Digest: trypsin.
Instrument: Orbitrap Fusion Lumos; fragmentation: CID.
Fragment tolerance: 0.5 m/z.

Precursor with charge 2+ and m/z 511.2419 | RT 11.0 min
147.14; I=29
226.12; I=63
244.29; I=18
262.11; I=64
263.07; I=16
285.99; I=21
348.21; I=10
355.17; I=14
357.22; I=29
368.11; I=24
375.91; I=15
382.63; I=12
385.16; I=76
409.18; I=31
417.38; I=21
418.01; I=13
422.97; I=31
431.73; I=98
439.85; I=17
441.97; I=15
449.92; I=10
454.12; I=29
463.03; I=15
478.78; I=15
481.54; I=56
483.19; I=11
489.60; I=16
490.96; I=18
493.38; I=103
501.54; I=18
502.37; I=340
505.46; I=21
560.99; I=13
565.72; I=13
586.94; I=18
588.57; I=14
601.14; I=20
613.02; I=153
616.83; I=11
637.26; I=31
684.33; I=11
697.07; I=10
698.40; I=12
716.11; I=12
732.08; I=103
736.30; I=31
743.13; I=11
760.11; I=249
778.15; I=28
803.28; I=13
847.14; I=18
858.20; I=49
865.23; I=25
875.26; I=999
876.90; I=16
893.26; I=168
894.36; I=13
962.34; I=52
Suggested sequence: REVC[Nethylmaleimide]FDK
Probability correct: 0.99
Formula: C44H68N12O14S | Monoisotopic mass: 1020.4699 Da | Matched intensity: 64% | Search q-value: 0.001 | Peptide ends: one end was not made by the enzyme | Order not shown by the fragments: none
Annotation:
m/z 147.14: y1
m/z 262.11: y2
m/z 285.99: b2
m/z 357.22: a3
m/z 368.11: b3-NH3
m/z 385.16: b3
m/z 409.18: y3
m/z 502.37: prec-H2O²⁺
m/z 613.02: b4
m/z 637.26: y4
m/z 736.30: y5
m/z 760.11: b5
m/z 858.20: b6-NH3
m/z 865.23: y6
m/z 875.26: b6